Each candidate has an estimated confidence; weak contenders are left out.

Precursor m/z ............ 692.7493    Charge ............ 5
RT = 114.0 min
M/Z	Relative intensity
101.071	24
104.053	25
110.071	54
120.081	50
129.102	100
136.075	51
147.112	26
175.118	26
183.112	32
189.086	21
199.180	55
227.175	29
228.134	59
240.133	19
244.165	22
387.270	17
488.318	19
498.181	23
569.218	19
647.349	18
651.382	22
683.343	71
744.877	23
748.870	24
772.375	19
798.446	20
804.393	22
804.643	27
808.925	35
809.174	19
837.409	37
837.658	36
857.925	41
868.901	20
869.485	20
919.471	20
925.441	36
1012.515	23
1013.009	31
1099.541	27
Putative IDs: {"LNEQYEHASIHLWDLLEGKEKPVC[Carbamidomethyl]GTTYK isolated at M+1": "good, 90%"}
Mods: carbamidomethylation on C24 | Elemental formula: C155H236N40O48S | Calculated mass: 3457.6976 Da | Intensity explained: 37% | Bond coverage: 7 of 28 | From protein: Caprin-1 (CAPRIN1, Q14444) | Protein positions: 203-231 | Precursor neutral mass: 3458.710 Da (M+1 peak)
Ion assignments: [(101.071, "Q immonium"), (110.071, "H immonium"), (129.102, "y1-H2O"), (136.075, "Y immonium"), (147.112, "y1"), (228.134, "b2"), (748.870, "y13++"), (868.901, "b14++"), (919.471, "y16++"), (925.441, "y8"), (1012.515, "y17++"), (1013.009, "y17++ isotope")]

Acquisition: The biological material was derived from Homo sapiens. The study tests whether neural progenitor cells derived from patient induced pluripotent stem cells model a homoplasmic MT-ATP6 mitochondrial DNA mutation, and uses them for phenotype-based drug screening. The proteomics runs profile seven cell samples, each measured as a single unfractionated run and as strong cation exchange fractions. Digested with trypsin. Frag. method: HCD.